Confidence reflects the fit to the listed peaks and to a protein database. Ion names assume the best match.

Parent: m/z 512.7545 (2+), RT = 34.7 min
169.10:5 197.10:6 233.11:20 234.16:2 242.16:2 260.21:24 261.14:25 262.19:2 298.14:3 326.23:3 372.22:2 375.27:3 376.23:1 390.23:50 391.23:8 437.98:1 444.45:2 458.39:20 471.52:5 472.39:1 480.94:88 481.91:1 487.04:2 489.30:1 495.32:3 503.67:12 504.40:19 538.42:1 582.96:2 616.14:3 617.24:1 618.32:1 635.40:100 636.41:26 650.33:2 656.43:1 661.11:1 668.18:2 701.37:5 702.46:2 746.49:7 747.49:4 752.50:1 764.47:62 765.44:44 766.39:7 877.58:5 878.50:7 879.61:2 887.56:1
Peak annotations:
m/z 260.21: y2+
m/z 375.27: y3+
m/z 635.40: y5+
m/z 764.47: y6+
m/z 877.58: y7+
m/z 261.14: b2+
m/z 390.23: b3+
m/z 878.50: b7+
m/z 746.49: y6-H2O+
m/z 233.11: a2+
m/z 503.67: p-H2O++
m/z 391.23: b3+ 13C
m/z 636.41: y5+ 13C
m/z 879.61: b7+ 13C
Candidates:
1. M(ox)LEPYDLK (very high)
Modifications: oxidation on M1; Chemical formula: C46H73N9O15S; Share of listed intensity explained: 59%; Cleavages seen: 6 of 7; Stretches of unproven order: P4-Y5

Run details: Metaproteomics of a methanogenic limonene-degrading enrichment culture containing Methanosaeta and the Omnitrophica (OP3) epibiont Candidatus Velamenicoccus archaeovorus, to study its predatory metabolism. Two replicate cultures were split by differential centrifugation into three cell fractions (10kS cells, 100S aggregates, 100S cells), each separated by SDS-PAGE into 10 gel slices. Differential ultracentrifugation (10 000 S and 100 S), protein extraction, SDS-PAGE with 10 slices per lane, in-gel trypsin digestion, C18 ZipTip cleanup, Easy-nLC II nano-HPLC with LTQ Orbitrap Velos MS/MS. Sample details: run type: fraction series; organism: Methanosaeta and Candidatus Velamenicoccus archaeovorus (enrichment culture); material: cells; medium: methanogenic medium with limonene as carbon source; fraction: gel slice 10. Proteolysis: trypsin. Tandem mass spectra were obtained on LTQ Orbitrap Velos by means of CID fragmentation. Fragment masses are of low resolution, good to about 0.5 m/z.